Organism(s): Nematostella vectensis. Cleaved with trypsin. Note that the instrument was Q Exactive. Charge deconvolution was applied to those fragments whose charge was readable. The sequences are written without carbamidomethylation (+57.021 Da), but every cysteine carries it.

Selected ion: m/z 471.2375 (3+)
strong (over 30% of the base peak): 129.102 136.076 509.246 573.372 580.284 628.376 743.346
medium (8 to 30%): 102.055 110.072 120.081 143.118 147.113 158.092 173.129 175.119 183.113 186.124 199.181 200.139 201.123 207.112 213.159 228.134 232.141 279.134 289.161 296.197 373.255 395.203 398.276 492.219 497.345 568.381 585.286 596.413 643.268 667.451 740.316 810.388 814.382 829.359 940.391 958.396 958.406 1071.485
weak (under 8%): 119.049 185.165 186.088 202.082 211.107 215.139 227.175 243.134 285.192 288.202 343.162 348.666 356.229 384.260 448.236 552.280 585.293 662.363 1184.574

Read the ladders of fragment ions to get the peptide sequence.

A precursor at m/z 471.2375 with charge 3+ means a neutral mass of 1410.691 Da.

Series: y; read from: C-terminus; start: water plus a proton (19.018):
y1 175.119: +156.101 = R
y2 288.202: +113.083 = L/I
y3 448.236: +160.034 = C(+57.02)
y4 585.293: +137.057 = H
y6 829.359: +244.066 = a mass that would fit D + E
y7 958.406: +129.047 = E
y8 1071.485: +113.079 = L/I
y9 1184.574: +113.089 = L/I
Step from the last y ion to MH+: 227.12 = a mass that would fit A + R, or L/I + N, or Q + V

Sequence with mass gaps: [227.12 Da]LLE[244.066 Da]HCLR. Leu and Ile weigh the same, so both are written L.

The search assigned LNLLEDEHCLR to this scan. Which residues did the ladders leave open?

Gap 227.12 -> LN (227.127)
Gap 244.066 -> DE (244.070)
Total: 1410.693 Da calculated, 1410.691 Da from the precursor.

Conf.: firm, 99%
Peaks accounted for:
- immonium E, 102.06
- immonium H, 110.07
- y(1)-NH3, 158.09
- y(1), 175.12
- a(2), 200.14
- b(2)-NH3, 211.11
- b(2), 228.13
- y(2), 288.20
- y(5)-H2O^2, 348.67
- y(3), 448.24
- y(4), 585.29
- b(7)-NH3, 810.39
- y(6), 829.36
- y(7)-H2O, 940.39
- y(7), 958.41
- y(8), 1071.49
- y(9), 1184.57